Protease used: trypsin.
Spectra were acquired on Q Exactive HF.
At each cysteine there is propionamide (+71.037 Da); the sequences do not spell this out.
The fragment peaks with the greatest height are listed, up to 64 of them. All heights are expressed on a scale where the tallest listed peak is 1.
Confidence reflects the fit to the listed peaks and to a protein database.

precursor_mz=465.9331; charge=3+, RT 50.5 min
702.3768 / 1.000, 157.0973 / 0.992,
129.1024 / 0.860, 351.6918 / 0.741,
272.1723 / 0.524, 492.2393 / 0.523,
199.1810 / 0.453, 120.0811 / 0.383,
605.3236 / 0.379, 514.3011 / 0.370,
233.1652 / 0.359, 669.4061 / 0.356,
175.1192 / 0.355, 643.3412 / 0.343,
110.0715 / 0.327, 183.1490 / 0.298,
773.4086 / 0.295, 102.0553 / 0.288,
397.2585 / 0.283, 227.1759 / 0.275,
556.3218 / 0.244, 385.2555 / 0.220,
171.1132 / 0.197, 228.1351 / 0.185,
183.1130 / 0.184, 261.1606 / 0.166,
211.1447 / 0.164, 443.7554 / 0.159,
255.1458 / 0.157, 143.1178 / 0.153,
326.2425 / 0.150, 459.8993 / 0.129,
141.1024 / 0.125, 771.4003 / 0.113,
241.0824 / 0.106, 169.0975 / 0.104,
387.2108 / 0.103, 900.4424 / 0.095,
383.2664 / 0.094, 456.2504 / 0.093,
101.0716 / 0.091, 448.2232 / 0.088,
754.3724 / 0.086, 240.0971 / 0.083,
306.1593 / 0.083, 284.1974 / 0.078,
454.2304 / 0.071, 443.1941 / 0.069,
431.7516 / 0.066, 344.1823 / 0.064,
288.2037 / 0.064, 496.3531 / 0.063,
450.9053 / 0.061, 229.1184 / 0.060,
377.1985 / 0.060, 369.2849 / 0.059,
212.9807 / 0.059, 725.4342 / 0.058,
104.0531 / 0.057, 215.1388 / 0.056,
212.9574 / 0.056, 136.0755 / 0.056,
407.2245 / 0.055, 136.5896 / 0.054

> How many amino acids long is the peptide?
Length: 12 residues.

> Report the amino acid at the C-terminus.
That is arginine (R).

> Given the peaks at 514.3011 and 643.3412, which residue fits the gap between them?
Between the peaks lies a gap of 129.0401, matching glutamate (E), for which the residue mass is 129.0426.

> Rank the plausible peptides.
LIVAVEQEEIPR
Conf.: near certain

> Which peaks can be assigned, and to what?
| m/z | ion |
|---|---|
| 101.0716 | Imm-Q |
| 102.0553 | Imm-E |
| 136.5896 | y2++ |
| 175.1192 | y1 |
| 199.1810 | a2 |
| 227.1759 | b2 |
| 255.1458 | y2-NH3 |
| 272.1723 | y2 |
| 284.1974 | internal-IVA |
| 326.2425 | b3 |
| 377.1985 | y6-H2O++ |
| 383.2664 | internal-IVAV |
| 385.2555 | y3 |
| 496.3531 | b5 |
| 514.3011 | y4 |
| 643.3412 | y5 |
| 754.3724 | y6-NH3 |
| 771.4003 | y6 |
| 900.4424 | y7 |